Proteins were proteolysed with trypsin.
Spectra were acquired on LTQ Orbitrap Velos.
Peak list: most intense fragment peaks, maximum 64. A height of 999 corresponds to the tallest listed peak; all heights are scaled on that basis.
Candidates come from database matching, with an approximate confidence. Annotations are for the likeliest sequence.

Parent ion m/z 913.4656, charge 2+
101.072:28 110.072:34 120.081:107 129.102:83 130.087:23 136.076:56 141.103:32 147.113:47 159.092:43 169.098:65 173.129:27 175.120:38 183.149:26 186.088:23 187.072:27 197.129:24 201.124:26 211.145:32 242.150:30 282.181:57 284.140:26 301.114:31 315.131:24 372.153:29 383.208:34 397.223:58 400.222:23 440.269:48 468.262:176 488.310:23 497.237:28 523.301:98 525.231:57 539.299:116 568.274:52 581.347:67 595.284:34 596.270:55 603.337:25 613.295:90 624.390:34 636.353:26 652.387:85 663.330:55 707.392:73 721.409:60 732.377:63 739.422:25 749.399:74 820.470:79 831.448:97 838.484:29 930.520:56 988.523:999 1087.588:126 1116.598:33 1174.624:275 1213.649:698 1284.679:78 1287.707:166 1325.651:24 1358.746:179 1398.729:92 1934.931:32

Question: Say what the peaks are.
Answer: 101.072 a_2; 129.102 y_1-H2O; 130.087 y_1-NH3; 147.113 y_1; 159.092 W immonium; 242.150 b_3; 301.114 GEN internal; 315.131 ENA internal; 372.153 GENA internal; 383.208 PWV internal; 488.310 y_4; 525.231 b_6-NH3; 595.284 b_7-H2O; 596.270 b_7-NH3; 603.337 y_5; 613.295 b_7; 732.377 y_6; 831.448 y_7; 930.520 y_8; 1116.598 y_9; 1213.649 y_10; 1284.679 y_11; 1398.729 y_12

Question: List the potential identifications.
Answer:
1. AGIGENAPWVVEDELVK | 0.99